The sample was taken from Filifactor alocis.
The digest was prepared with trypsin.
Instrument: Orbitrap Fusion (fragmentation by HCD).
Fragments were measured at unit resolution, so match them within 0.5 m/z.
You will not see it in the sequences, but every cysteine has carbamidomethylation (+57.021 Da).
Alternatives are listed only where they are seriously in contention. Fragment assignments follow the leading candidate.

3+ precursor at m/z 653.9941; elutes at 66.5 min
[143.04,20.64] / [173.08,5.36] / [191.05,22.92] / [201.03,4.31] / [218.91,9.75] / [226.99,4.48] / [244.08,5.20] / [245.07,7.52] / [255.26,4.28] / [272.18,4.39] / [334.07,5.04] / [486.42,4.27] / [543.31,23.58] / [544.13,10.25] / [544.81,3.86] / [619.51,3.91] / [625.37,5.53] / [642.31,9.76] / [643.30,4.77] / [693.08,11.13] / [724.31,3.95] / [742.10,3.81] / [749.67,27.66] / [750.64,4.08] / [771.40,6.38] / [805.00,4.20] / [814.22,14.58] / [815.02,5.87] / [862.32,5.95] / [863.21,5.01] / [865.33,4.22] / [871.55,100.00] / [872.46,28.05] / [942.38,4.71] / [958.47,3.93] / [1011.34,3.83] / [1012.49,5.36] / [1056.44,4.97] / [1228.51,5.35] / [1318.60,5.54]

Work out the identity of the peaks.
272.18 = y(2)+, 486.42 = y(4)+, 543.31 = y(5)+, 642.31 = y(6)+, 771.40 = y(7)+, 1228.51 = y(11)+, 693.08 = y(12)++, 749.67 = y(13)++, 814.22 = y(14)++, 871.55 = y(15)++, 218.91 = b(2)+, 334.07 = b(3)+, 942.38 = b(8)+, 1318.60 = b(11)+, 255.26 = y(2)-NH3+, 805.00 = y(14)-H2O++, 201.03 = b(2)-H2O+, 1012.49 = b(9)-NH3+, 191.05 = a(2)+, 544.13 = y(5)+ M+1, 643.30 = y(6)+ M+1

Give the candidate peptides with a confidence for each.
SMDEIRPISCEVGTLPR (confidence 99%)

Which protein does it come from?
Polyribonucleotide nucleotidyltransferase (pnp, D6GRX8), residues 317 to 333.